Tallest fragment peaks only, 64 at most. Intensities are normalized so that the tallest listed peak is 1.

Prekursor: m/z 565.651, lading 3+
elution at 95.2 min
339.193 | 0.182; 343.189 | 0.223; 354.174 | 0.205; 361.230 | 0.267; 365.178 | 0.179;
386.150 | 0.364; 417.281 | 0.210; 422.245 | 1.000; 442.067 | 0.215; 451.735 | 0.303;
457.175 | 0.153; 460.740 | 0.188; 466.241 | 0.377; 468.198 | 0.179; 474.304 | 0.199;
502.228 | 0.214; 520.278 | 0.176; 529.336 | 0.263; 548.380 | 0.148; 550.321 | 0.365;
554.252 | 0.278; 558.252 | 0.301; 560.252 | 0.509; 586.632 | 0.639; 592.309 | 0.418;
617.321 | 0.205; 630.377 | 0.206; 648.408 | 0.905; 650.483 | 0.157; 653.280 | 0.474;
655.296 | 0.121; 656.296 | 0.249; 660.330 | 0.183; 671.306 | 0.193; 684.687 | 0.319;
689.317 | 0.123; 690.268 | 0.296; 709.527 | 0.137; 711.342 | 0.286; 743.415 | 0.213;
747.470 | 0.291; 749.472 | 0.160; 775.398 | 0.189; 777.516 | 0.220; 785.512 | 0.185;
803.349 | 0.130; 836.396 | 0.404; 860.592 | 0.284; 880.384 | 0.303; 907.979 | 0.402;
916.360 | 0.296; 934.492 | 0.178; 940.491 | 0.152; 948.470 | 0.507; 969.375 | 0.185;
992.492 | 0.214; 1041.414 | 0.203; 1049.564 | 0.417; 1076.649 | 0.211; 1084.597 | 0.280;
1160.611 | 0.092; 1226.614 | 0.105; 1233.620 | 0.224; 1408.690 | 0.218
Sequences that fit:
* FKSQTDQLVLIFAGK (prob. 0.90)
Modified residues: none
Explained intensity: 20%
From protein: Ubiquilin-2 (UBQLN2, Q9UHD9)
Residues: 65-79
Precursor neutral mass: 1693.931 Da
Order not fixed by the main ion series: F1-T5, Q7-L8, F12-K15
What each peak is: y4+ at 422.245, y6+ at 648.408, b8+ at 948.470, b5+ at 592.309, y7+ at 747.470, b6++ at 354.174, b6-H2O+ at 689.317, b10+ at 1160.611

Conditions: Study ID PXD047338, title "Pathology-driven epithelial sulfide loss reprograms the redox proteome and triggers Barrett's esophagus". Organism: Homo sapiens. Recorded for this sample: material: esophageal biopsy. The enzyme used for digestion was trypsin. What were the spectra measured on? timsTOF Pro 2.